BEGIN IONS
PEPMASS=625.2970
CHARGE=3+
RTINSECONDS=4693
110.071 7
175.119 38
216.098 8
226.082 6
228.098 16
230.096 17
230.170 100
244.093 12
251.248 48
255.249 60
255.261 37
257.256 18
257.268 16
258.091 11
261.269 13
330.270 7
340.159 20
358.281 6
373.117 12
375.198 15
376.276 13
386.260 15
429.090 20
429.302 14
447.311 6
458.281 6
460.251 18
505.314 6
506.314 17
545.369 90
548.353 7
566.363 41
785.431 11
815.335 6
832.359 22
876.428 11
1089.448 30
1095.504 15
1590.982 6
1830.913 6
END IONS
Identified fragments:
175.119: y1 +R
460.251: y4 +IGD
832.359: y7 +PC[+57.0215]D
1089.448: y9 +PC[+57.0215]
228.098: b2 +[+42.0106]-AN
785.431: b5 +EAK[+229.1629]
815.335: y7-NH3
230.170: intact tag
Best candidate: [+42.0106]-ANEAK[+229.1629]PC[+57.0215]PC[+57.0215]DIGDR
P(correct): 0.90
Modified residues: acetylation on the N-terminus, a TMT 6/10/11-plex tag on K5, carbamidomethylation on C7 and carbamidomethylation on C9 | Precursor error: +1.6 ppm | Share of listed intensity explained: 29% | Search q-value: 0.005 | From protein: Carboxymethylenebutenolidase homolog (A0A3Q2DTG9) | Location: 2-15 | Precursor neutral mass: 1872.869 Da

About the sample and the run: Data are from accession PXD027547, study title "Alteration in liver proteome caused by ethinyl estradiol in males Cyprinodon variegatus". In terms of species, the sample is from Cyprinodon variegatus. Experimental condition: run type: fraction series; material: liver; sex: male; TMT mix: 5 ethinyl estradiol 100 ng/L pools and 5 solvent control (DMSO) pools; time: 7 days exposure. The enzyme used for digestion was trypsin. MS/MS acquired on LTQ Orbitrap Elite.